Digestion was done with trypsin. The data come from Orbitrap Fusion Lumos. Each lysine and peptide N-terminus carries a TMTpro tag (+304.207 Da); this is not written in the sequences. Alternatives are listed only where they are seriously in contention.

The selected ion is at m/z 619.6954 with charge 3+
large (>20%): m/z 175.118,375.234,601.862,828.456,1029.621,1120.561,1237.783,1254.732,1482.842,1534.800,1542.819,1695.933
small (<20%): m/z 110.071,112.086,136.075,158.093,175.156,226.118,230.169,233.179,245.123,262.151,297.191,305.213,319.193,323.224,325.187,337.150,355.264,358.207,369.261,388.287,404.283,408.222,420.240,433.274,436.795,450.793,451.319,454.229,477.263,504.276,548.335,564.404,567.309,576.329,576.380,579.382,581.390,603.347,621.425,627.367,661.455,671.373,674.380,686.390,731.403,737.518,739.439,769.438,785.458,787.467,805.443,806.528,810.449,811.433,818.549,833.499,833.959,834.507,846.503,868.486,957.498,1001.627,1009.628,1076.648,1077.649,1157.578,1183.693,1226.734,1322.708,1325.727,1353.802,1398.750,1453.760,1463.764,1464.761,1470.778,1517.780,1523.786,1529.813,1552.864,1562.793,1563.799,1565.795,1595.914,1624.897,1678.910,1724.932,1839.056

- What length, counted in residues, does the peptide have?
  It has 11 residues.

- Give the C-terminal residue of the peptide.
  Arginine, i.e. R.

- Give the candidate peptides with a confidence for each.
  KYEPGAVELSR, confident, 99%

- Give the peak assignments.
  y1 (175.12), y2 (262.15), y3 (375.23), y4 (504.28), y5 (603.35), y6 (674.38), y7 (731.40), y8 (828.46), y9 (957.50), y10 (1120.56), b1 (737.52), b1++ (369.26), b2++ (450.79), b3 (1029.62), b5 (1183.69), b6 (1254.73), b7 (1353.80), b8 (1482.84), b9 (1595.91), y1-NH3 (158.09), y2-NH3 (245.12), y3-NH3 (358.21), y8-H2O (810.45), y8-NH3 (811.43), a3 (1001.63), a6 (1226.73), internal PGA (226.12), internal PGAV (325.19), internal PGAVE (454.23), internal PGAVEL (567.31), imm(R-NH3) (112.09), imm(Y) (136.08), intact tag (305.21)

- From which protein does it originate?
  Trimeric intracellular cation channel type A (Tmem38a, Q3TMP8), residues 38 to 48.

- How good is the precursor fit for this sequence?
  The calculated m/z is 619.6957, so the error is -0.5 ppm.